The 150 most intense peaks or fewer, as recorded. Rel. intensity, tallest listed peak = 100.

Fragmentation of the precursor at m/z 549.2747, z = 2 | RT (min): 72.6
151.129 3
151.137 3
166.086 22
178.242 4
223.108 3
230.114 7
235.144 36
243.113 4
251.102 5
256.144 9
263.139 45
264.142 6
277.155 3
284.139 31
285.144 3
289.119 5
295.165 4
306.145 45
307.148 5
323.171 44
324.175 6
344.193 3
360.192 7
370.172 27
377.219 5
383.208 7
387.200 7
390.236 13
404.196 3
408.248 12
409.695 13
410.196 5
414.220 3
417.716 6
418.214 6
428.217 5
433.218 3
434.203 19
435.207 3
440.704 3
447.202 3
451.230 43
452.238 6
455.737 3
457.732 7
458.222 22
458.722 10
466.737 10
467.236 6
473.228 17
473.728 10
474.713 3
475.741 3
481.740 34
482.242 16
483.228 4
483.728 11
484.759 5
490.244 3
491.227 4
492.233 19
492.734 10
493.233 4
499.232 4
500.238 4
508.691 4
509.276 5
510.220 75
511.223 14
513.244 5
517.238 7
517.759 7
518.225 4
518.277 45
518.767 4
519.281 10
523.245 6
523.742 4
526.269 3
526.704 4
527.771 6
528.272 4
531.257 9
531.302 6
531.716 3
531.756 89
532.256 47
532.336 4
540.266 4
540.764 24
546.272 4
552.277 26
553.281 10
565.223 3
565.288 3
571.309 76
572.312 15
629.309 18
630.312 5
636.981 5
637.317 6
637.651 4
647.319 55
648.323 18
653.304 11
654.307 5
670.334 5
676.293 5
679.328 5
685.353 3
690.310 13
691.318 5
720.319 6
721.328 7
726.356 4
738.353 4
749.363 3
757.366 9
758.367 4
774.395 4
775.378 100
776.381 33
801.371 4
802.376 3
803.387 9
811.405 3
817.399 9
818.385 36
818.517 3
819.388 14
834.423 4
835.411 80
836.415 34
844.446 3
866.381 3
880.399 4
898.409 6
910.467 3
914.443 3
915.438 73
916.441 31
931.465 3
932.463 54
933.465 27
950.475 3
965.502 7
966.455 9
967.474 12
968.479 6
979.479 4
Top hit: FRGETFPPF
Confidence in the match: 95%
Elemental formula: C54H72N12O13 | Theoretical neutral mass: 1096.5342 Da | Error: +0.6 ppm | Matched intensity: 28% | Protein match: Uncharacterized protein CXorf58 (CXorf58, Q96LI9) | Position in protein: 105-113 | Organism: Homo sapiens | Order not shown by the fragments: R2-E4, T5-F6
Explained peaks: 166.086 y1, 263.139 y2, 264.142 y2 iso1, 360.192 y3, 409.695 b7-NH3²⁺, 410.196 b7-NH3²⁺ iso1, 457.732 b8-H2O²⁺, 458.222 b8-NH3²⁺, 458.722 b8-NH3²⁺ iso1, 466.737 b8²⁺, 467.236 b8²⁺ iso1, 475.741 y8²⁺, 490.244 b4, 540.266 precursor-H2O²⁺, 540.764 precursor-NH3²⁺, 721.328 b6-NH3, 738.353 b6, 817.399 b7-H2O, 818.385 b7-NH3, 819.388 b7-NH3 iso1, 835.411 b7, 836.415 b7 iso1, 915.438 b8-NH3, 916.441 b8-NH3 iso1, 932.463 b8, 933.465 b8 iso1, 950.475 y8

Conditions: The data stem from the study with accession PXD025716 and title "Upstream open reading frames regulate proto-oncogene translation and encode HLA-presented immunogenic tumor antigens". The sample was taken from Homo sapiens. Sample details: material: CD34-enriched hematopoietic progenitor cells from mobilized blood; clinical group: benign (no hematological malignancy); extract: HLA class I peptides (W6/32 immunoaffinity); method: nano-LC-MS/MS, Orbitrap Fusion Lumos, CID, positive. The analysis was done without digesting the sample with a protease. Precursor fragmentation: CID.